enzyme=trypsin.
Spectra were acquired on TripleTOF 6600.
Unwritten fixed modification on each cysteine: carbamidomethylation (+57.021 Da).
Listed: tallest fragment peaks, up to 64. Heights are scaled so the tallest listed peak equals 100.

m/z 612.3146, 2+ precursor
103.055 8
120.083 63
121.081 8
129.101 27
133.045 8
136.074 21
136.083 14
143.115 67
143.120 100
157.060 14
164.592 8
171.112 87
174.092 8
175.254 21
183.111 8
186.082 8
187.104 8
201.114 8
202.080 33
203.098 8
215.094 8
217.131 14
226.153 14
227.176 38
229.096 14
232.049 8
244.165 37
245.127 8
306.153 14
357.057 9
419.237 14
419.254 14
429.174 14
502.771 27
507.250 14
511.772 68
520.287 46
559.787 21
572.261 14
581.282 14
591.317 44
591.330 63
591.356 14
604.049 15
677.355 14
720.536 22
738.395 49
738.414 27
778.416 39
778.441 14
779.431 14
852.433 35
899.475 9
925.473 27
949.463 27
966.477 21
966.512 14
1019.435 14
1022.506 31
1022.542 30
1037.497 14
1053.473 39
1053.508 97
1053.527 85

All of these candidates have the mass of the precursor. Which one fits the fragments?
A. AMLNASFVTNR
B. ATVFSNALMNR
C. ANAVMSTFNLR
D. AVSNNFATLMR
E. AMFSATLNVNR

Option D. Series b and y, matched ions: 0 for A, 1 for B, 1 for C, 9 for D and 0 for E.

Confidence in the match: 0.99
Fragment ions:
Imm-F 120.083
a2+ 143.115
b2+ 171.112
y2+ 306.153
y3+ 419.237
y4+ 520.287
y5+ 591.330
y6+ 738.395
y7+ 852.433
y8+ 966.477
y9+ 1053.508